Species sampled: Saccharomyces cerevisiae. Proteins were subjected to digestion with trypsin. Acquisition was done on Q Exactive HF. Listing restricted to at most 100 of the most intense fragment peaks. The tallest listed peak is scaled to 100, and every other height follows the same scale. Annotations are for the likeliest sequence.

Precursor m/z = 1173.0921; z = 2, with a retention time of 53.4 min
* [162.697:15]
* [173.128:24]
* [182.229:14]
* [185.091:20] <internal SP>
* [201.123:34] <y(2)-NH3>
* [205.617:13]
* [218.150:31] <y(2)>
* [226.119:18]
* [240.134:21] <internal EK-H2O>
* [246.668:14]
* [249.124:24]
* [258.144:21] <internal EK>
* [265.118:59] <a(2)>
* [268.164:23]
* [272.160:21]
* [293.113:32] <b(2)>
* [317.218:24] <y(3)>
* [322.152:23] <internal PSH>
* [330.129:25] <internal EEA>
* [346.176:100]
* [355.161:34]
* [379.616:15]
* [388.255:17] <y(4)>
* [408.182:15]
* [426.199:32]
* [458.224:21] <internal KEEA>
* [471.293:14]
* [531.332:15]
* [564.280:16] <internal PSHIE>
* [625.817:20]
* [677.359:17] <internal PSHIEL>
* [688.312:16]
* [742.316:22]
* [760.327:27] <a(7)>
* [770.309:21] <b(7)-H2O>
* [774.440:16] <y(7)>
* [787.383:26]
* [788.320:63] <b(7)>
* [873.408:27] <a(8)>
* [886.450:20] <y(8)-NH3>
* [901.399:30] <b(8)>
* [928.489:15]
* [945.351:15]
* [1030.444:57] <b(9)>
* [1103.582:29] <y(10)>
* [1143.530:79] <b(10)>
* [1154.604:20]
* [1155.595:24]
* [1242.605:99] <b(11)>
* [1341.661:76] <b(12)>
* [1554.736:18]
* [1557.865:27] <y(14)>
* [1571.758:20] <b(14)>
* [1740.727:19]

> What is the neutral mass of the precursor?
Result 2344.170 Da; calc: (m/z − 1.00728) × 2.

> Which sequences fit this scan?
- YESSPSHIELVVTEKEEAVAK (confident, 99%)